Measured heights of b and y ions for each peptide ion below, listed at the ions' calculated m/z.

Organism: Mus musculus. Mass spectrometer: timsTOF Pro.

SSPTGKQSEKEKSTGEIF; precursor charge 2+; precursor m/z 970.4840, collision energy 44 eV
373.1718	100	b(4)
430.1932	67	b(5)
465.2344	57	y(4)
558.2882	62	b(6)
566.2820	57	y(5)
653.3141	57	y(6)
686.3468	55	b(7)
902.4214	48	b(9)
910.4517	55	y(8)
1030.5164	38	b(10)
1038.5466	25	y(9)

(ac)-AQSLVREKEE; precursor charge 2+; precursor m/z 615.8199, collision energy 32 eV
329.1456	62	b(3)
405.1980	50	y(3)
442.2296	100	b(4)
541.2980	50	b(5)
690.3417	56	y(5)
789.4101	33	y(6)
902.4942	9	y(7)
989.5262	19	y(8)

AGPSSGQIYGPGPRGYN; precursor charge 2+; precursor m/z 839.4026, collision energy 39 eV
457.2041	37	b(6)
585.2627	61	b(7)
606.2994	53	y(5)
698.3468	100	b(8)
760.3737	23	y(7)
817.3951	86	y(8)
861.4101	78	b(9)
918.4316	56	b(10)
980.4584	51	y(9)
1093.5425	9	y(10)

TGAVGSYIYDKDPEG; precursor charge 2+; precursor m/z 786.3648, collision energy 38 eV
302.1347	26	y(3)
329.1819	67	b(4)
545.2566	67	y(5)
636.2988	36	b(7)
660.2835	76	y(6)
749.3828	30	b(8)
823.3469	42	y(7)
912.4462	100	b(9)
936.4309	62	y(8)
1027.4731	29	b(10)
1099.4943	18	y(9)

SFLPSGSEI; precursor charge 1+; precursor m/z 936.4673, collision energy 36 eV
492.2300	24	y(5)
532.2766	24	b(5)
589.2828	100	y(6)
589.2980	19	b(6)
676.3301	27	b(7)
702.3668	35	y(7)
805.3727	12	b(8)

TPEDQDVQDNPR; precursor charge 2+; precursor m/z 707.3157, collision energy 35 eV
328.1503	37	b(3)
386.2146	68	y(3)
501.2416	68	y(4)
571.2358	78	b(5)
629.3002	81	y(5)
686.2628	100	b(6)
728.3686	76	y(6)
785.3312	41	b(7)
843.3955	80	y(7)
971.4541	42	y(8)
1086.4811	75	y(9)

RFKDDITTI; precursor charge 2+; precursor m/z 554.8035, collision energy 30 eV
334.1973	38	y(3)
432.2718	19	b(3)
447.2813	13	y(4)
547.2987	35	b(4)
662.3256	100	b(5)
775.4097	35	b(6)
876.4574	32	b(7)
977.5051	10	b(8)